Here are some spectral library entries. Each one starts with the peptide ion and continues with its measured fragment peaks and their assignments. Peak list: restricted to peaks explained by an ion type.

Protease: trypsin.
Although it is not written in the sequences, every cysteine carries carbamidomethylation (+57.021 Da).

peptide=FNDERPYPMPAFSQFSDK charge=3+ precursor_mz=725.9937
[262.1280,37] (b2+)
[262.1432,45] (y2+)
[316.1706,60] (internal-PAF)
[349.1754,85] (y3+)
[496.2429,77] (y4+)
[546.2673,39] (internal-ERPY)
[662.2897,78] (b5+)
[711.3209,84] (y6+)
[858.4060,44] (y7+)
[894.4260,62] (a7+)
[922.4114,100] (b7+)
[929.4169,90] (y8+)
[1026.4940,97] (y9+)
[1122.5138,55] (a9+)
[1150.4818,60] (b9+)
Estimated confidence: 0.99